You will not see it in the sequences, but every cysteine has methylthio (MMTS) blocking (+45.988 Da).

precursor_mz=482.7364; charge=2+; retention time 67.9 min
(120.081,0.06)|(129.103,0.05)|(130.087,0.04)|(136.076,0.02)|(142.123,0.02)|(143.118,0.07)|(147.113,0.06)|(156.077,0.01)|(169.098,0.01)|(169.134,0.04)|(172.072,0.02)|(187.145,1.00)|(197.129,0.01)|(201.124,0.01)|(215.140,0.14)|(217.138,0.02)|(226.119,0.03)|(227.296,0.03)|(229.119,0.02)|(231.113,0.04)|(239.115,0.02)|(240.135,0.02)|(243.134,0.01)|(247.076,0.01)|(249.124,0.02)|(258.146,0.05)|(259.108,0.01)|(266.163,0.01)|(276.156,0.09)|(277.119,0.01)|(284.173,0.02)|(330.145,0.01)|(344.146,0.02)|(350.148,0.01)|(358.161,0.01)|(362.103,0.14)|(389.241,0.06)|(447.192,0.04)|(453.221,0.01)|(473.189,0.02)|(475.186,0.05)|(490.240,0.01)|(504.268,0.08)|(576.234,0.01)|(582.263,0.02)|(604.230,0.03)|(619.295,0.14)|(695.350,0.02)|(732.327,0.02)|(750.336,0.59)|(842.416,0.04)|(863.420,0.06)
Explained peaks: 147.11 [y1]; 276.16 [y2]; 389.24 [y3]; 504.27 [y4]; 619.30 [y5]; 750.34 [y6]; 863.42 [y7]; 215.14 [b2]; 576.23 [b5]; 129.10 [y1-H2O]; 130.09 [y1-NH3]; 258.15 [y2-H2O]; 732.33 [y6-H2O]; 197.13 [b2-H2O]; 187.15 [a2]; 201.12 [int. DL-CO]; 229.12 [int. DL]; 243.13 [int. LE]; 247.08 [int. MD]; 344.15 [int. DDL]; 358.16 [int. DLE]; 362.10 [int. MDD]; 473.19 [int. DDLE]; 475.19 [int. LMDD]
Best match: TLMDDLEK
Reliability: 99%
PTMs: none
Formula: C40H69N9O16S
Calculated mass: 963.4583 Da
Explained intensity: 80%
Bond coverage: 7 of 7
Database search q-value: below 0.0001
Neutral mass: 963.458 Da

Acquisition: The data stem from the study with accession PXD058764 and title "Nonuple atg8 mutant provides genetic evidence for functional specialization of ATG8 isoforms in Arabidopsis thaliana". Sample organism: Arabidopsis thaliana. Sample conditions: strain: Col-0; material: seedlings, 7-day-old; extract: streptavidin pull-down of biotinylated proteins, on-bead trypsin digest. Digestion was done with trypsin. Spectra were recorded on Orbitrap Exploris 480 using HCD fragmentation.